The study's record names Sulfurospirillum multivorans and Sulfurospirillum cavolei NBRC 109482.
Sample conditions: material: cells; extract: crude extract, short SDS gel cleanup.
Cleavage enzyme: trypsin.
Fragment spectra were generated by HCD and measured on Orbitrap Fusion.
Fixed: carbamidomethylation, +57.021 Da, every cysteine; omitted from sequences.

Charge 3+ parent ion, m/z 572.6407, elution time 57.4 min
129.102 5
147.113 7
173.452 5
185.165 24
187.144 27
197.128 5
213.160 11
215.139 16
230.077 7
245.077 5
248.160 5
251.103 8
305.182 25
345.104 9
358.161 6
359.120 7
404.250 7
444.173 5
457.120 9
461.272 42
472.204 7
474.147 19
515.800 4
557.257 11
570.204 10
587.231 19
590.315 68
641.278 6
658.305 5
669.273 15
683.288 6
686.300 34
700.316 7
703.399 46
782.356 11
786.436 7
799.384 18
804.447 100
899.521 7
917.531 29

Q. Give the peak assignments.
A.
m/z 147.113: y1+
m/z 248.160: y2+
m/z 305.182: y3+
m/z 404.250: y4+
m/z 461.272: y5+
m/z 590.315: y6+
m/z 703.399: y7+
m/z 804.447: y8+
m/z 917.531: y9+
m/z 213.160: b2+
m/z 557.257: b5+
m/z 686.300: b6+
m/z 799.384: b7+
m/z 129.102: y1-H2O+
m/z 786.436: y8-H2O+
m/z 899.521: y9-H2O+
m/z 669.273: b6-NH3+
m/z 782.356: b7-NH3+
m/z 185.165: a2+
m/z 658.305: a6+
m/z 187.144: IT-CO internal
m/z 197.128: IT-H2O internal
m/z 215.139: IT internal
m/z 230.077: DN internal
m/z 245.077: DE internal
m/z 345.104: DND internal
m/z 358.161: DEI internal
m/z 359.120: NDE internal
m/z 444.173: VDND internal
m/z 472.204: NDEI internal
m/z 474.147: DNDE internal

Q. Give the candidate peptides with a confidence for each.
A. IVDNDEIITIEGVGTK - confident, 99%

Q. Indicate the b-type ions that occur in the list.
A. b2, b5, b6 and b7.

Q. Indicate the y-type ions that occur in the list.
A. y1, y2, y3, y4, y5, y6, y7, y8 and y9.